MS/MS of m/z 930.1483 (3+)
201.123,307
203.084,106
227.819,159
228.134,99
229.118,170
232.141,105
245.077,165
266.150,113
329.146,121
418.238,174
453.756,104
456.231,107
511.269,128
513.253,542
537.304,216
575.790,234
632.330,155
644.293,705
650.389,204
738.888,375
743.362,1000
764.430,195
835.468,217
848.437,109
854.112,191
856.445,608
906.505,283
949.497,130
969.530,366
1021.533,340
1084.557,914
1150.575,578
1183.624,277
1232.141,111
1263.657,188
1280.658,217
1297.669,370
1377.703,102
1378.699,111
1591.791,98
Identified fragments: 232.141: y2 | 456.231: y4 | 513.253: y5 | 644.293: y6 | 743.362: y7 | 856.445: y8 | 969.530: y9 | 1084.557: y10 | 1183.624: y11 | 1297.669: y12 | 1232.141: y24(2+) | 1280.658: y25(2+) | 854.112: y25(3+) | 229.118: b2 | 201.123: a2 | 228.134: int. LN | 245.077: int. DE | 266.150: int. PPA | 329.146: int. NVD | 537.304: int. PPATGI
Call: EVPPATGILNAADELNVDLIVMGSHGR (firm)
Elemental formula: C120H198N34O40S
Theoretical neutral mass: 2787.4225 Da
Precursor mass error: +0.2 ppm
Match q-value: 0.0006
Precursor neutral mass: 2787.423 Da
Order not shown by the fragments: E1-V2, P4-L15, S24-H25, G26-R27

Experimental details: For digestion, trypsin was used. These spectra were measured on Orbitrap Exploris 240.